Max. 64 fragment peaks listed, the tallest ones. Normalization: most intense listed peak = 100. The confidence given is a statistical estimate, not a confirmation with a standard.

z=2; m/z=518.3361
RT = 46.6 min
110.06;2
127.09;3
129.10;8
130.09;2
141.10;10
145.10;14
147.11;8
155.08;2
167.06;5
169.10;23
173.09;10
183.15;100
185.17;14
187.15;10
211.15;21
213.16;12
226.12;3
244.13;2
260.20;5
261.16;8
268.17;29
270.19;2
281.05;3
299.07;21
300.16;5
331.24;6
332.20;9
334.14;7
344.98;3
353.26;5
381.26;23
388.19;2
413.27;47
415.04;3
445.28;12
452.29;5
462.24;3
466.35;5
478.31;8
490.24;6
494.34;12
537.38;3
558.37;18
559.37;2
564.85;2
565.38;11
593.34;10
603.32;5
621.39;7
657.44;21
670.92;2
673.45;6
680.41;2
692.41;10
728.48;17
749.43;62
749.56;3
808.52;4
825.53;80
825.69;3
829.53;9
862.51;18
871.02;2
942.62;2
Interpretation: PIPAVLLANK
Confidence: very high, 99%
Runners-up: none close
Modified residues: none; Formula: C49H86N12O12; Mass error: +8.5 ppm; Explained intensity: 62%; Species: Homo sapiens; Precursor neutral mass: 1034.658 Da
Peaks accounted for:
147.11 y1+
261.16 y2+
332.20 y3+
445.28 y4+
558.37 y5+
657.44 y6+
728.48 y7+
825.53 y8+
413.27 y8++
211.15 b2+
478.31 b5+
129.10 y1-H2O+
130.09 y1-NH3+
244.13 y2-NH3+
183.15 a2+
141.10 internal PA-CO
169.10 internal PA
185.17 internal VL-CO
213.16 internal VL
268.17 internal PAV
381.26 internal IPAV
494.34 internal PAVLL

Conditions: The sample was prepared from Homo sapiens. The method of fragmentation was HCD.